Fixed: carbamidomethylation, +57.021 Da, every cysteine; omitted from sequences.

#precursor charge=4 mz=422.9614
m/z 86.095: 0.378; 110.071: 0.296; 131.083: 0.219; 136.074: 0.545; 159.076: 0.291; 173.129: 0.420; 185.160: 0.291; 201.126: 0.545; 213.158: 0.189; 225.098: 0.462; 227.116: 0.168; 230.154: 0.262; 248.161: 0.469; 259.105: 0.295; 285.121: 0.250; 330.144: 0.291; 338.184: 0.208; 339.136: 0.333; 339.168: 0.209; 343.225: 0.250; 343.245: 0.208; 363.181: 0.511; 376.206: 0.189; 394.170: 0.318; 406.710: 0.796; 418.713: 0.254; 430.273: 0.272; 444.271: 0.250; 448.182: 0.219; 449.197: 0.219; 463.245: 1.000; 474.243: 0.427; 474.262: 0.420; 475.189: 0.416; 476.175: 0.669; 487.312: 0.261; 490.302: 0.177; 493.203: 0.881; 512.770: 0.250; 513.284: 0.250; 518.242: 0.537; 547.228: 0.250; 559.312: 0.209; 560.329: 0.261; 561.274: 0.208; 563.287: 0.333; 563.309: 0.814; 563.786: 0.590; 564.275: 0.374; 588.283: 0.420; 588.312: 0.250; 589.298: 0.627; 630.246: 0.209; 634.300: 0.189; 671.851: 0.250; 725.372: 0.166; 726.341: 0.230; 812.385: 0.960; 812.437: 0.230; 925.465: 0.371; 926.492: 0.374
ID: ASGNYATVISHNPETK (firm, 99%)
Theoretical neutral mass: 1687.8166 Da; Mass error: -0.0 ppm; Explained intensity: 47%; Bonds covered: 10 of 15; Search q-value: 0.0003; Precursor neutral mass: 1687.816 Da
Peak assignments: y2 at 248.16; y4 at 474.26; y6++ at 363.18; y7 at 812.39; y8 at 925.47; y8++ at 463.25; y9++ at 512.77; y10++ at 563.31; b2 at 159.08; b4 at 330.14; b5 at 493.20; y2-H2O at 230.15; b5-H2O at 475.19; b5-NH3 at 476.18; a2 at 131.08; precursor-NH3++++ at 418.71; VI internal at 213.16; SH internal at 225.10; SGN internal at 259.11; ISH internal at 338.18; imm(L/I) at 86.10; imm(H) at 110.07; imm(Y) at 136.07

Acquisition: The sample originates from Homo sapiens. Conditions of this sample: strain: TIG-120; material: dermal fibroblast cells. Peptides were produced with trypsin as the protease. Source instrument: TripleTOF 5600.